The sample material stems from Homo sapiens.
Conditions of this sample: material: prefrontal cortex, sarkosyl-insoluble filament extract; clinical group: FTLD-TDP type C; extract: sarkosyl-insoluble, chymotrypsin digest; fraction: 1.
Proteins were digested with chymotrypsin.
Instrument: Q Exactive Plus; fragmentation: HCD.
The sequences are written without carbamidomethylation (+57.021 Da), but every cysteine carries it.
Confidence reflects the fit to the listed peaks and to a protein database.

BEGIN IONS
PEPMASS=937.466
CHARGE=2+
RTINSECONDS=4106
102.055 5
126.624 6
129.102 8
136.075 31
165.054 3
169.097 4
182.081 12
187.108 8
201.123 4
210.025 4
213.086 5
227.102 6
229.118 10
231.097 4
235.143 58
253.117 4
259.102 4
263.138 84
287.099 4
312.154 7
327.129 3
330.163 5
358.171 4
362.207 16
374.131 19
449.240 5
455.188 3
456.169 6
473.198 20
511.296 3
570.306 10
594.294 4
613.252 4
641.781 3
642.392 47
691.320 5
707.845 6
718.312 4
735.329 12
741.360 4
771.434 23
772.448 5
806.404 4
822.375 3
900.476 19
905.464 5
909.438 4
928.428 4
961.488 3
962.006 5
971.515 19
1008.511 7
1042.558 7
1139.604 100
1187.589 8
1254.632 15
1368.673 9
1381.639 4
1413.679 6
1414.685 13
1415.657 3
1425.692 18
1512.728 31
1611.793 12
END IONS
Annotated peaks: y(6) 642.392; y(7) 771.434; y(8) 900.476; y(9) 971.515; y(10) 1042.558; y(11) 1139.604; y(11)^2+ 570.306; y(12) 1254.632; y(13) 1368.673; y(14) 1425.692; y(15) 1512.728; y(16) 1611.793; y(16)^2+ 806.404; b(2) 263.138; b(3) 362.207; b(4) 449.240; b(7) 735.329; a(2) 235.143; internal PA 169.097; internal VS 187.108; internal DP 213.086; internal EP 227.102; internal SGN 259.102; internal GND 287.099; internal NDP 327.129; internal VSGN 358.171; internal SGND 374.131; internal PSRAV 511.296; Imm-E 102.055; Imm-Y 136.075
Peptide candidates:
  YVVSGNDPAAEEPSRAVL, very strong, 99%
Modified residues: none
Chemical formula: C81H128N22O29
Theoretical neutral mass: 1872.9218 Da
Explained intensity: 75%
Protein: Microtubule-associated protein 1B (MAP1B, P46821)
Residues: 2385-2402
Order not shown by the fragments: Y1-V2, P13-L18